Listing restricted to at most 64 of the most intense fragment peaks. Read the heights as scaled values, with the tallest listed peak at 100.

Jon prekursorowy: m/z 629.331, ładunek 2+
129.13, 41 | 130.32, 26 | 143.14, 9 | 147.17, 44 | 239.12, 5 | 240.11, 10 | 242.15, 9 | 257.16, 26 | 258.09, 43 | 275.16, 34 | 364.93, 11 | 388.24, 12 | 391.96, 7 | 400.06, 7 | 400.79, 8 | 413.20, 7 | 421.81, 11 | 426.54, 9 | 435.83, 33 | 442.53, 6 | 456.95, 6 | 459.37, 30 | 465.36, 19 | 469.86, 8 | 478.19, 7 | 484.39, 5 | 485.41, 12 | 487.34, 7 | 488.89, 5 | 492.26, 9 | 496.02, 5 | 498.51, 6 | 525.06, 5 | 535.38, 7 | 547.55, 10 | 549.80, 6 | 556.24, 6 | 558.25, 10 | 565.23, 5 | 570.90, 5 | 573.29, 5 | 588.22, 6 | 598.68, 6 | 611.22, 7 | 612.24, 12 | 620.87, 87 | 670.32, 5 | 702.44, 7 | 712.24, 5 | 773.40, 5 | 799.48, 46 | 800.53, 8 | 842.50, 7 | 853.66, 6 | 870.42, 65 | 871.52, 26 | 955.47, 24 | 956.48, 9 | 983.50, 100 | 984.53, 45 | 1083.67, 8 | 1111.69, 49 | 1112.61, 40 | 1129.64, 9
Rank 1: AAADRANEALQK (confidence 99%)
Modified residues: none
Molecular formula: C51H88N18O19
Calculated monoisotopic mass: 1256.6473 Da
Bond coverage: 9 of 11
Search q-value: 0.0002
Peak annotations: 129.13 y(1)-H2O+ | 143.14 b(2)+ | 147.17 y(1)+ | 257.16 y(2)-H2O+ | 275.16 y(2)+ | 388.24 y(3)+ | 435.83 b(9)++ | 459.37 y(4)+ | 465.36 y(8)++ | 485.41 b(5)+ | 492.26 b(10)++ | 556.24 b(6)+ | 558.25 y(10)++ | 588.22 y(5)+ | 670.32 b(7)+ | 702.44 y(6)+ | 773.40 y(7)+ | 799.48 b(8)+ | 800.53 b(8)+ M+1 | 842.50 a(9)+ | 870.42 b(9)+ | 871.52 b(9)+ M+1 | 955.47 a(10)+ | 983.50 b(10)+ | 984.53 b(10)+ M+1 | 1083.67 a(11)+ | 1111.69 b(11)+ | 1112.61 b(11)+ M+1

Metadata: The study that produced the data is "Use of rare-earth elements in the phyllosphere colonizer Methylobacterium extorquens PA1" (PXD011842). The sample derives from Methylorubrum extorquens PA1. Recorded for this sample: strain: PA1; material: bacterial cells. Proteins were digested with trypsin. Data were collected with HCD fragmentation on Orbitrap Fusion. Low-resolution MS/MS; allow 0.5 m/z on fragment masses.